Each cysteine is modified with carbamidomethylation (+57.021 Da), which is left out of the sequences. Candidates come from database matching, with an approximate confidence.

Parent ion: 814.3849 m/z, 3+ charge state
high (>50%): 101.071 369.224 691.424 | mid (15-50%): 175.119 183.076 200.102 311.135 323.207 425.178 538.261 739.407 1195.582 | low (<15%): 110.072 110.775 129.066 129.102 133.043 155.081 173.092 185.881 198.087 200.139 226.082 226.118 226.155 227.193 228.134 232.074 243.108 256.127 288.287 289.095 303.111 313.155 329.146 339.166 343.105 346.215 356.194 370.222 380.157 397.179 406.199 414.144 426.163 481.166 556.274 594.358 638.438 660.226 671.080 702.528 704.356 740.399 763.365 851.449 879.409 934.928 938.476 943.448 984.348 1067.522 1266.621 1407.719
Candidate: EAQNLQCAASTAQESCPPKPPR via the M+1 peak
Chance of being right: 0.90
Mods: only the fixed ones; Molecular formula: C99H162N32O36S2; Bond coverage: 11 of 21; From protein: C2 domain-containing protein 2 (C2CD2, Q9Y426); Protein positions: 238-259; Species: Homo sapiens; Order not fixed by the main ion series: E1-Q3, N4-L5, Q6-A8, A9-T11, P17-K19
Peak annotations: 175.119 y1; 369.224 y3; 691.424 y6; 346.215 y6++; 851.449 y7; 938.476 y8; 1067.522 y9; 1195.582 y10; 1266.621 y11; 763.365 y14++; 329.146 b3; 556.274 b5; 183.076 b2-H2O; 311.135 b3-H2O; 425.178 b4-H2O; 426.163 b4-NH3; 538.261 b5-H2O; 173.092 a2; 200.102 internal AQ; 200.139 internal NL-CO; 226.155 internal PK; 228.134 internal NL; 232.074 internal CA; 243.108 internal QN; 289.095 internal QC; 303.111 internal CAA; 323.207 internal PPK; 356.194 internal QNL; 101.071 imm Q; 133.043 imm C(cam)

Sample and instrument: The sample was prepared from Homo sapiens. Experimental condition: material: colon tissue; method: LC-MS/MS, Q Exactive HF. The protease here was trypsin. The fragmentation method was HCD.